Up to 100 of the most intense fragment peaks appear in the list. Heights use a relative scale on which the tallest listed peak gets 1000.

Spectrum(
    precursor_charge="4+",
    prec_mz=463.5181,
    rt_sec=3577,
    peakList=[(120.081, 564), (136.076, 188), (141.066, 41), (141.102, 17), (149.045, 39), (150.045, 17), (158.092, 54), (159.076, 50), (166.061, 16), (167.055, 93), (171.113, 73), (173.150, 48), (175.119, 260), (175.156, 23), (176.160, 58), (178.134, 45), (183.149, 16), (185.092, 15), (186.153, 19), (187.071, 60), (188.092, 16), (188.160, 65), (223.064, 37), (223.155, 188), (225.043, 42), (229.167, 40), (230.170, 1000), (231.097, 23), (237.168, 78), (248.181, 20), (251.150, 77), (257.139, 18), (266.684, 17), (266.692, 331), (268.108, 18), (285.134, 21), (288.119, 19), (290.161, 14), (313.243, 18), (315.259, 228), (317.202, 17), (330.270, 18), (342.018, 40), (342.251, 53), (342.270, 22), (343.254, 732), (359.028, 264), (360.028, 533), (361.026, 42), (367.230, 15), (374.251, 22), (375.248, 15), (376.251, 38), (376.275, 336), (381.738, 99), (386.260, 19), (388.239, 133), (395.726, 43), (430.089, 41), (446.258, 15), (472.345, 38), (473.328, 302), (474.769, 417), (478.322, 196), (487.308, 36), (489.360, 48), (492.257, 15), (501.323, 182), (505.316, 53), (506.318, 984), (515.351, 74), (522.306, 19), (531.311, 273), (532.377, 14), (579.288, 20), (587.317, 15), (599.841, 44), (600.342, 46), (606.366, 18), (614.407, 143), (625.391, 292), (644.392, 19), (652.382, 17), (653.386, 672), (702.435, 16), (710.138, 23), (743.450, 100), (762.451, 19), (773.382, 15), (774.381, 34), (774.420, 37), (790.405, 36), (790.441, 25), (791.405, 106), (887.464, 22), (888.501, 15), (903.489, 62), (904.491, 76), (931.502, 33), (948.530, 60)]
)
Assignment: (tmt)-LYFHIGETEK(tmt)R - near certain, 99%
Formula: C80[13C]8H137N19[15N]2O22 | Calculated monoisotopic mass: 1850.0456 Da | Mass error: -1.3 ppm | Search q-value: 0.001 | Organism: Mus musculus | Observed mass: 1850.043 Da | Stretches of unproven order: T8-E9
Interpreted peaks: intact tag at 230.170, b2 at 506.318, b1 at 343.254, b3 at 653.386, immonium F at 120.081, y6²⁺ at 474.769, y2²⁺ at 266.692, a3 at 625.391, y7²⁺ at 531.311, y1 at 175.119, a1 at 315.259, a2 at 478.322, immonium Y at 136.076, int. HI-CO at 223.155, y4²⁺ at 381.738, int. HI at 251.150, y2-NH3 at 515.351, int. IG at 171.113, y6 at 948.530, int. GE at 187.071, y1-NH3 at 158.092, int. GE-CO at 159.076, y8²⁺ M+1 at 600.342, y8²⁺ at 599.841, b4²⁺ at 395.726, int. EK(tmt) at 487.308, y6-NH3 at 931.502, b4 at 790.441, int. ET at 231.097, int. FH at 285.134, y3-NH3 at 644.392, int. GET at 288.119, y7-H2O²⁺ at 522.306, a4 at 762.451, int. FH-CO at 257.139, y5²⁺ at 446.258, y2 at 532.377

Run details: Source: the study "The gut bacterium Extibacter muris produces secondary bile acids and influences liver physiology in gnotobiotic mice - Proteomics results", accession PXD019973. Material from Mus musculus was analysed. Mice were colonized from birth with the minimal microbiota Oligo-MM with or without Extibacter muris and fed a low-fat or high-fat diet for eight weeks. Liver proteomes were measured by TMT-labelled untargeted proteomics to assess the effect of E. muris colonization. Sample conditions: material: liver. Protein cleavage by trypsin. These spectra were measured on Q Exactive HF.